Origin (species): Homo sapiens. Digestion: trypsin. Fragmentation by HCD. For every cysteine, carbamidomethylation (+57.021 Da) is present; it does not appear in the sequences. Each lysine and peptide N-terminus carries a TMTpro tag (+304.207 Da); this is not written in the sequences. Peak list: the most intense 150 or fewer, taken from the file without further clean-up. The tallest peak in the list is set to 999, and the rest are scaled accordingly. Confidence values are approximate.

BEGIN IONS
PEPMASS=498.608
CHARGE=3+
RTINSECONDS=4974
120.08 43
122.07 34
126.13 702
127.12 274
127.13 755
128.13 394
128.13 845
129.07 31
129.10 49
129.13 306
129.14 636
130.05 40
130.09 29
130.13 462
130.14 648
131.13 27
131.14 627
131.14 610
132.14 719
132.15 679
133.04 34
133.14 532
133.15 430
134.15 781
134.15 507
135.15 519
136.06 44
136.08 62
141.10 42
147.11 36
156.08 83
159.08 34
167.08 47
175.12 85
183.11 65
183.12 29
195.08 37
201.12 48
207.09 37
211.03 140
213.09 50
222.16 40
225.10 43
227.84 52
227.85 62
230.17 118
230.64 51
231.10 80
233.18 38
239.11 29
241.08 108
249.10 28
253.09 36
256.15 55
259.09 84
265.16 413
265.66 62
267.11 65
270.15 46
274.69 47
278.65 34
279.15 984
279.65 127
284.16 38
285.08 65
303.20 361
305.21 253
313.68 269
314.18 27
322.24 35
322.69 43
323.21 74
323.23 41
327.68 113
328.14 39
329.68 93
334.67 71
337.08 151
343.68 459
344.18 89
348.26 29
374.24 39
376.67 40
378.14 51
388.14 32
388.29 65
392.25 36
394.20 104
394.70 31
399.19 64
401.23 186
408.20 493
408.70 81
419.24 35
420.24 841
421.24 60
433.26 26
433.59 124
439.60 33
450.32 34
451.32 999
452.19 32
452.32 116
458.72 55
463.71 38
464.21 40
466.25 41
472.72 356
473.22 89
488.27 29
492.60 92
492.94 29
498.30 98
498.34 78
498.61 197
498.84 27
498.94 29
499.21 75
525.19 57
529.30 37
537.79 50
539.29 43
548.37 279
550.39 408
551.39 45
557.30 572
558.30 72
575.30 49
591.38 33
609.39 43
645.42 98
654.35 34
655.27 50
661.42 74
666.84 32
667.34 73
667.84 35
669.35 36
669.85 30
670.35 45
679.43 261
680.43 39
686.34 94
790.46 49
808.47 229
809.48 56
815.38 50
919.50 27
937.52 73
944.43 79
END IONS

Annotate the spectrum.
451.32 y(1) +K, 550.39 y(2) +V, 679.43 y(3) +E, 808.47 y(4) +E, 937.52 y(5) +E, 537.79 y(6)^2+ +H, 420.24 b(1) +N(deam), 557.30 b(2) +H, 279.15 b(2)^2+, 686.34 b(3) +E, 343.68 b(3)^2+, 815.38 b(4) +E, 408.20 b(4)^2+, 944.43 b(5) +E, 472.72 b(5)^2+, 661.42 y(3)-H2O, 790.46 y(4)-H2O, 919.50 y(5)-H2O, 539.29 b(2)-H2O, 270.15 b(2)-H2O^2+, 334.67 b(3)-H2O^2+, 399.19 b(4)-H2O^2+, 463.71 b(5)-H2O^2+, 392.25 a(1), 529.30 a(2), 492.60 p-H2O^3+, 498.61 p^3+, 231.10 int. EE-CO, 239.11 int. HE-CO, 241.08 int. EE-H2O, 249.10 int. HE-H2O, 259.09 int. EE, 267.11 int. HE, 388.14 int. EEE, 525.19 int. HEEE, 305.21 tag ion, 126.13 tag reporter, 127.12 tag reporter, 127.13 tag reporter, 128.13 tag reporter, 128.13 tag reporter, 129.13 tag reporter, 129.14 tag reporter, 130.13 tag reporter, 130.14 tag reporter, 131.13 tag reporter, 131.14 tag reporter, 131.14 tag reporter, 132.14 tag reporter, 132.15 tag reporter, 133.14 tag reporter, 133.15 tag reporter, 134.15 tag reporter, 134.15 tag reporter, 135.15 tag reporter, 279.65 b(2)^2+ iso1, 344.18 b(3)^2+ iso1, 408.70 b(4)^2+ iso1, 421.24 b(1) iso1, 452.32 y(1) iso1, 464.21 b(5)-H2O^2+ iso1, 473.22 b(5)^2+ iso1, 492.94 p-H2O^3+ iso1, 498.94 p^3+ iso1, 551.39 y(2) iso1, 558.30 b(2) iso1, 680.43 y(3) iso1, 809.48 y(4) iso1

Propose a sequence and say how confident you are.
N(deam)HEEEVK
P(correct): 0.99
Other possibilities: none in contention

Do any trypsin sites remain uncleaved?
Missed sites: 0.